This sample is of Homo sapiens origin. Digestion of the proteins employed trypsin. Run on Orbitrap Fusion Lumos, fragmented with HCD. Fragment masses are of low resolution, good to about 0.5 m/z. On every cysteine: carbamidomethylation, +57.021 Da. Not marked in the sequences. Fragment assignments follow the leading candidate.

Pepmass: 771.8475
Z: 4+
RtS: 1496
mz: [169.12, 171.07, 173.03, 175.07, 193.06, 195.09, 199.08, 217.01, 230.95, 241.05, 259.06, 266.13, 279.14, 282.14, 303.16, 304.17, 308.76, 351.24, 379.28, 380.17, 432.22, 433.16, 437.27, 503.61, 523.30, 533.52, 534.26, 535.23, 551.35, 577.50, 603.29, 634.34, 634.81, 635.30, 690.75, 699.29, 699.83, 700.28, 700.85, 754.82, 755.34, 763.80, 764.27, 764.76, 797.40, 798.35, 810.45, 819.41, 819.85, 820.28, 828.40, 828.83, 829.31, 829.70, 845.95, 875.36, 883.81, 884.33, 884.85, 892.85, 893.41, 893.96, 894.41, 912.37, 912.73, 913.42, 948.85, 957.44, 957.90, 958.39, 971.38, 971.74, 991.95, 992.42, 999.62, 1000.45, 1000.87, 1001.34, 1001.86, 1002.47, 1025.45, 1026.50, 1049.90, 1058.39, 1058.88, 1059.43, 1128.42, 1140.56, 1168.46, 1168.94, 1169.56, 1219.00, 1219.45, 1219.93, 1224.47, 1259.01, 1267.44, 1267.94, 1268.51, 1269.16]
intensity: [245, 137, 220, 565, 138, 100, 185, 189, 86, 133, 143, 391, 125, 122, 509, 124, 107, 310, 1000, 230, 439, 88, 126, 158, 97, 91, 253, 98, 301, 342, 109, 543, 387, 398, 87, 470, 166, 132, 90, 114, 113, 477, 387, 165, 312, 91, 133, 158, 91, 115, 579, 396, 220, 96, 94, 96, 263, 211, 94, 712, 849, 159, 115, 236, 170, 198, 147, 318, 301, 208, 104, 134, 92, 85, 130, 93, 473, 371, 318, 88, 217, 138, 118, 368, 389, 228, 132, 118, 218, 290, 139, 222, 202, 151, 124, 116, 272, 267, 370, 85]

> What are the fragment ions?
173.03  b2
175.07  y1
303.16  y2
432.22  y3
433.16  y3+i
523.30  a6
551.35  b6
634.81  y10^2
699.29  y11^2
763.80  y12^2
797.40  y6
798.35  y6+i
828.40  y13^2
892.85  y14^2
957.44  y15^2
1000.87  y16^2
1025.45  y8
1026.50  y8+i
1058.88  y17^2
1168.94  y19^2
1219.00  y20^2
1267.44  y21^2
1268.51  y10

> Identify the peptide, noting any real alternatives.
TAPPALPTGYDSEEEEESRPMSYDEKR
Assignment confidence: 0.99
Lower-ranked matches: -

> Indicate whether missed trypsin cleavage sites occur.
1 altogether: after K26.

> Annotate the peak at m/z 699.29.
The m/z 699.29 peak is y11^2, meaning the last 11 residues (ESRPMSYDEKR), charge 2+.

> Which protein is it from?
Bromodomain-containing protein 2 (BRD2, P25440), residues 622 to 648.